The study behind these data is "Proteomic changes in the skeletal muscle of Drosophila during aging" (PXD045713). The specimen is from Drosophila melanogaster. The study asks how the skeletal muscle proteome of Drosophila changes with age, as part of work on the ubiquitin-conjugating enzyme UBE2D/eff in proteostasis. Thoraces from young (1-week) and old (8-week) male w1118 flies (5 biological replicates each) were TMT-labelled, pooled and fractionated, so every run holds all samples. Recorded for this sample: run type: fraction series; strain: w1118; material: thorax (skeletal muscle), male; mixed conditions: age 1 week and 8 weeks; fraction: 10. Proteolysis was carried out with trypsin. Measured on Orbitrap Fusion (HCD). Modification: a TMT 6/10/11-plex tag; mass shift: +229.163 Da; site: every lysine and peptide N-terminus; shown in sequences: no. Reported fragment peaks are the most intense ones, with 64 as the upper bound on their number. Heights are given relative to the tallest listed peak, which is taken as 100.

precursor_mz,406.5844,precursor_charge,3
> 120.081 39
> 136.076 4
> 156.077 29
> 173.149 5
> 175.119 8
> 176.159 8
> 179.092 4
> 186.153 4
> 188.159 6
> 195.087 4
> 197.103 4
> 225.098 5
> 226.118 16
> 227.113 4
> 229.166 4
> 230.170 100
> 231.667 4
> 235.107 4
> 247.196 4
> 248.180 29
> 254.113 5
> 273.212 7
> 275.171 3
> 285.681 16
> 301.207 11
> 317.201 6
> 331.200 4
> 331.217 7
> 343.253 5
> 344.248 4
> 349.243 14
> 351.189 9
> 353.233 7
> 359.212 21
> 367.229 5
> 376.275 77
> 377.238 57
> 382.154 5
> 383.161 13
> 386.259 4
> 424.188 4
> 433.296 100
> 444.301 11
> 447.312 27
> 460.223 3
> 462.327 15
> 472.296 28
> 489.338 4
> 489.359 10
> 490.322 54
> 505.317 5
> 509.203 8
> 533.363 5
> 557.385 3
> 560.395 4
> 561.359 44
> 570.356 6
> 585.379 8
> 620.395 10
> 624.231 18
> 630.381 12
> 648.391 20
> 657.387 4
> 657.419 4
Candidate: FIASHGK (confident)
Modified residues: only the fixed ones
Calculated monoisotopic mass: 1216.7334 Da
Precursor error: -1.7 ppm
Bonds covered: 6 of 6
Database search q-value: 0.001
Protein match: Meduse (mdu, Q9VYM2)
Observed mass: 1216.731 Da
Ion assignments:
> 120.081 39 <imm F>
> 136.076 4 <unassigned>
> 156.077 29 <unassigned>
> 173.149 5 <unassigned>
> 175.119 8 <unassigned>
> 176.159 8 <unassigned>
> 179.092 4 <unassigned>
> 186.153 4 <unassigned>
> 188.159 6 <unassigned>
> 195.087 4 <HG internal>
> 197.103 4 <SH-CO internal>
> 225.098 5 <SH internal>
> 226.118 16 <unassigned>
> 227.113 4 <unassigned>
> 229.166 4 <unassigned>
> 230.170 100 <cleaved tag>
> 231.667 4 <unassigned>
> 235.107 4 <unassigned>
> 247.196 4 <unassigned>
> 248.180 29 <unassigned>
> 254.113 5 <unassigned>
> 273.212 7 <unassigned>
> 275.171 3 <unassigned>
> 285.681 16 <y3++>
> 301.207 11 <unassigned>
> 317.201 6 <unassigned>
> 331.200 4 <unassigned>
> 331.217 7 <unassigned>
> 343.253 5 <unassigned>
> 344.248 4 <unassigned>
> 349.243 14 <a1>
> 351.189 9 <unassigned>
> 353.233 7 <unassigned>
> 359.212 21 <unassigned>
> 367.229 5 <unassigned>
> 376.275 77 <y1>
> 377.238 57 <b1>
> 382.154 5 <unassigned>
> 383.161 13 <unassigned>
> 386.259 4 <unassigned>
> 424.188 4 <unassigned>
> 433.296 100 <y2>
> 444.301 11 <unassigned>
> 447.312 27 <unassigned>
> 460.223 3 <unassigned>
> 462.327 15 <a2>
> 472.296 28 <unassigned>
> 489.338 4 <unassigned>
> 489.359 10 <unassigned>
> 490.322 54 <b2>
> 505.317 5 <unassigned>
> 509.203 8 <unassigned>
> 533.363 5 <a3>
> 557.385 3 <unassigned>
> 560.395 4 <unassigned>
> 561.359 44 <b3>
> 570.356 6 <y3>
> 585.379 8 <unassigned>
> 620.395 10 <a4>
> 624.231 18 <unassigned>
> 630.381 12 <b4-H2O>
> 648.391 20 <b4>
> 657.387 4 <y4>
> 657.419 4 <unassigned>